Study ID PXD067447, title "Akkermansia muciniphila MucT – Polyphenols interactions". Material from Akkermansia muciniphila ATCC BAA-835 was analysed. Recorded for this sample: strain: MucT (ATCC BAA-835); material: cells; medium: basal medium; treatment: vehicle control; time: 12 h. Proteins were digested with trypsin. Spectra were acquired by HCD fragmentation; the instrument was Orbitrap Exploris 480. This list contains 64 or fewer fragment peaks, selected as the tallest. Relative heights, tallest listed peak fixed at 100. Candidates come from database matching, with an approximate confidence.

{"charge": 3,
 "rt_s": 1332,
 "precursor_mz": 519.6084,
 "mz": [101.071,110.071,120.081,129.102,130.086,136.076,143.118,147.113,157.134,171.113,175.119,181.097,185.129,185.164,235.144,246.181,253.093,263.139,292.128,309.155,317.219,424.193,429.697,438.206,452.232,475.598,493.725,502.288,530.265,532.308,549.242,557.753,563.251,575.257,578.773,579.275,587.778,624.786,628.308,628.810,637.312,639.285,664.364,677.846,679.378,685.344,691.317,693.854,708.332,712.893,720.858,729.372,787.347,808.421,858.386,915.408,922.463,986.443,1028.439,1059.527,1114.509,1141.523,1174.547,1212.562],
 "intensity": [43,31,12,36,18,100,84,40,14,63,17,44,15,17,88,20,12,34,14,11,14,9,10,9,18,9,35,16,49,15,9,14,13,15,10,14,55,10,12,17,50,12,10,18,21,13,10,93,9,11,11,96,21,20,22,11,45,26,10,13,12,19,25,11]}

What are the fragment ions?
y1 +K: 147.113
y2 +V: 246.181
y3 +A: 317.219
y5 +SQ: 532.308
y6 +F: 679.378
y7 +E: 808.421
y8 +N: 922.463
y9 +H: 1059.527
y9++: 530.265
y10 +D: 1174.547
y10++: 587.778
y11++ +V: 637.312
y12++ +L: 693.854
y13++ +A: 729.372
b2 +VA: 171.113
y1-H2O: 129.102
y1-NH3: 130.086
y10-H2O++: 578.773
y11-H2O++: 628.308
y12-NH3++: 685.344
y13-NH3++: 720.858
a2: 143.118
AL-CO internal: 157.134
AL internal: 185.129
DH internal: 253.093
imm. Q: 101.071
imm. H: 110.071
imm. F: 120.081
y10-H2O++ isotope: 579.275
y11-H2O++ isotope: 628.810

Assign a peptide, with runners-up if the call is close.
VALVDHNEFSQAVK (99%)

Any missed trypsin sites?
The peptide contains none.

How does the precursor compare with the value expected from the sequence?
+2.5 ppm, based on a calculated m/z of 519.6071.

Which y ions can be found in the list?
y1, y2, y3, y5, y6, y7, y8, y9, y10, y11, y12 and y13.